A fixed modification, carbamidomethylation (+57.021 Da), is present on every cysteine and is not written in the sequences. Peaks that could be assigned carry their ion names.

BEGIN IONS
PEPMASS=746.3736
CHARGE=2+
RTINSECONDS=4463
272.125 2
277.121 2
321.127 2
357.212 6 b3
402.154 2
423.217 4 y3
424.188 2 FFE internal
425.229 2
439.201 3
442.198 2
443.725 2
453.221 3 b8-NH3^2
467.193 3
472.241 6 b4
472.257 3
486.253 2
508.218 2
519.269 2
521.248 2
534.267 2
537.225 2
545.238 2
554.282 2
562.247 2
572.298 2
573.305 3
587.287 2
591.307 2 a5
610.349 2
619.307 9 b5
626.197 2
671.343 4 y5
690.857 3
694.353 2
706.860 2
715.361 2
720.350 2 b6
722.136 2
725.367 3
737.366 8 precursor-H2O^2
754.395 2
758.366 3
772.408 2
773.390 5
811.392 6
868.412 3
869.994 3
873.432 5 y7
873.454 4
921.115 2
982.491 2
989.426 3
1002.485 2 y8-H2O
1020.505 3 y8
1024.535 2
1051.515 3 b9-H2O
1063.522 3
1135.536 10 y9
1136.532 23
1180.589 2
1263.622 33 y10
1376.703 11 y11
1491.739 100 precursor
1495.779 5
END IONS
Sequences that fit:
1) DLKDFTTTFFEK, probability 99%
Mods: none
Molecular formula: C70H102N14O22
Monoisotopic mass: 1490.7293 Da
Precursor mass error: +2.2 ppm
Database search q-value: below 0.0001
Protein: Type I restriction enzyme endonuclease subunit (Fjoh_4396, A5FBL4)
Organism: Flavobacterium johnsoniae
Neutral mass: 1490.733 Da
Residues the ladder does not order: T8-F9, F10-K12

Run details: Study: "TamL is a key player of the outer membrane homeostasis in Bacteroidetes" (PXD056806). Source organism: Flavobacterium johnsoniae. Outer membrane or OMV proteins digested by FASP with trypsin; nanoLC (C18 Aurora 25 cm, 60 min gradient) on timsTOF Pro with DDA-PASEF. Sample details: medium: CYE medium. Proteolysis was carried out with trypsin. The peptides were measured on timsTOF Pro.